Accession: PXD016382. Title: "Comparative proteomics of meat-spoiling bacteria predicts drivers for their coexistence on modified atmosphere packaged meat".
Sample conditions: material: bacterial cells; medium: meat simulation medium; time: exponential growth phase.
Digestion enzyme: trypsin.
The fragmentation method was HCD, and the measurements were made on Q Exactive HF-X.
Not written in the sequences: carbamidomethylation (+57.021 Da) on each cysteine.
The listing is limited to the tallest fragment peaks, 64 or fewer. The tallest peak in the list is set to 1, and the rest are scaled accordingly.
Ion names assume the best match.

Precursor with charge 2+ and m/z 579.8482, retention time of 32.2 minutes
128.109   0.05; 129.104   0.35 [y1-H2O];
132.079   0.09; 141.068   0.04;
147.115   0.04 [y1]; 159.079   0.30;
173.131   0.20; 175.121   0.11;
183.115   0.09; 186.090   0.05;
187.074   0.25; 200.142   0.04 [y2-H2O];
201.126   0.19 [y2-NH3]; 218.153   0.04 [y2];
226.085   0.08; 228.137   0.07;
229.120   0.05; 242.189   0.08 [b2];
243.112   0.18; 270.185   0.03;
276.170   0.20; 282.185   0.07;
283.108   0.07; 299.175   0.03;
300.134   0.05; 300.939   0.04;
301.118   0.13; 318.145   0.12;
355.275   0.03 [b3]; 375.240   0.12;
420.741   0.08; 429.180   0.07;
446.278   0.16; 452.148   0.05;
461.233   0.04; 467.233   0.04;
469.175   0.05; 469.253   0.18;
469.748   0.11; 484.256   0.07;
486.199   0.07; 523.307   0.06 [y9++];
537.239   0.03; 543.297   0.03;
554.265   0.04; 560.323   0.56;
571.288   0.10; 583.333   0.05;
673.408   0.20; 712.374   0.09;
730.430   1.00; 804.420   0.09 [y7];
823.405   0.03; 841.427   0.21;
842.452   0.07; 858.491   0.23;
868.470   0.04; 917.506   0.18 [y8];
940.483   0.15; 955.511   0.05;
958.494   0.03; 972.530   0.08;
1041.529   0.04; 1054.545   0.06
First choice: LKLTQEEVAK
ID confidence: 90%
Formula: C51H91N13O17 | Mass error: +14.0 ppm | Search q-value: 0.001 | Neutral mass: 1157.682 Da
Probably mixed in: DANQGINAVTR, 2+, precursor 579.81. Ions: y1 175.121, b2 187.074, y2 276.170, b3 301.118, y3 375.240, b4 429.180, y4 446.278, b5 486.199, y5 560.323, y6 673.408, y7 730.430, y8 858.491, y9 972.530